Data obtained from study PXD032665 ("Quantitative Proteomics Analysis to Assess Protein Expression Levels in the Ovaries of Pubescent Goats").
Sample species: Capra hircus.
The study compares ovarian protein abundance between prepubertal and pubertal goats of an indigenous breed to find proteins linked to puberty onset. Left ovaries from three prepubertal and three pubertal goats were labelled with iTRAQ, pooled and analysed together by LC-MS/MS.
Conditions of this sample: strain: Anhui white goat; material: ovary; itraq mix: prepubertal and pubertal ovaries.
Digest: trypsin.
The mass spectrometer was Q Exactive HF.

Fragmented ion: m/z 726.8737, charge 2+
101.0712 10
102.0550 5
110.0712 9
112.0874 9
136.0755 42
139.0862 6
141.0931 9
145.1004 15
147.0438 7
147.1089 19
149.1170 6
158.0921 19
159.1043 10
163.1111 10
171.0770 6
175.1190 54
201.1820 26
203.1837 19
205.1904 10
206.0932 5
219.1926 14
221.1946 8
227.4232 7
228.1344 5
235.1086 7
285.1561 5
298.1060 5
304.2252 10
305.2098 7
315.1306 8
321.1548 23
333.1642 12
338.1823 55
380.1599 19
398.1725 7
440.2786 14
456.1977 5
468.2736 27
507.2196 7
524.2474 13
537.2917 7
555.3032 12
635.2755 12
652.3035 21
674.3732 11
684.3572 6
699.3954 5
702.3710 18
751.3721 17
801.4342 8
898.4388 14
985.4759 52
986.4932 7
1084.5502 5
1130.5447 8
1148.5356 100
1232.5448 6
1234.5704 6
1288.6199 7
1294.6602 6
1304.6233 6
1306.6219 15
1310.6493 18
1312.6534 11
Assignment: [+304.2054]-YSFVQGEYR
ID confidence: near certain, 99%
Modified residues: an iTRAQ 8-plex tag on the N-terminus
Formula: C60[13C]7H97N16[15N]O19
Precursor error: -1.6 ppm
Explained intensity: 52%
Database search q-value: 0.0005
Residues whose order the peaks leave open: G6-E7
Interpreted peaks: 338.1823 y2+; 175.1190 y1+; 985.4759 y8+; 136.0755 immonium Y; 468.2736 b1+; 321.1548 y2-NH3+; 652.3035 y5+; 158.0921 y1-NH3+; 702.3710 b3+; 751.3721 y6+; 898.4388 y7+; 440.2786 a1+; 524.2474 y4+; 635.2755 y5-NH3+; 555.3032 b2+; 674.3732 a3+; 101.0712 immonium Q; 112.0874 immonium R-NH3; 801.4342 b4+; 315.1306 internal QGE; 235.1086 internal SF; 537.2917 b2-H2O+; 305.2098 cleaved tag; 507.2196 y4-NH3+; 684.3572 b3-H2O+; 228.1344 internal VQ; 285.1561 internal VQG; 102.0550 immonium E